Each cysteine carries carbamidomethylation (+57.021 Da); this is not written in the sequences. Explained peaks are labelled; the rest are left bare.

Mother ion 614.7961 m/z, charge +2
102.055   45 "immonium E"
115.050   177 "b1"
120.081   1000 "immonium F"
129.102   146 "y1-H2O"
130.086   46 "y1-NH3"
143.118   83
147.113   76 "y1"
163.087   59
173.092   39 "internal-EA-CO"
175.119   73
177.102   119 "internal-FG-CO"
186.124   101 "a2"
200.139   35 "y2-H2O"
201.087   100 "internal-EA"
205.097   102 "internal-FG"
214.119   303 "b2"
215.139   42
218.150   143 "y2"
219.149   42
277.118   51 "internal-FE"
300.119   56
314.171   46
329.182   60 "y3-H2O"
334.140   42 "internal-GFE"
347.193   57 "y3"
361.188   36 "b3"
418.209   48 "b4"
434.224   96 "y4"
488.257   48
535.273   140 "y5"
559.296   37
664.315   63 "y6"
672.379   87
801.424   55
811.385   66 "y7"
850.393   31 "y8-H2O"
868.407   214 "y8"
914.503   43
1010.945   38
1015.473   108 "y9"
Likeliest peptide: (carb)-AVFGFETSEAK
Assignment confidence: 0.99
Modifications: carbamylation on the N-terminus
Error: +0.4 ppm
Bonds covered: 10 of 10
From protein: Major vault protein (MVP, Q14764)
Location: 602-612
Organism: Homo sapiens
Precursor neutral mass: 1227.578 Da
Order not fixed by the main ion series: none

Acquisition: Species of origin: Homo sapiens. Recorded for this sample: clinical group: histologically normal; time: adult; material: monocytes; extract: basic reversed-phase peptide fractionation; method: basic reversed-phase fractionation, LTQ Orbitrap Velos; fraction: 08. The spectra were recorded with HCD fragmentation.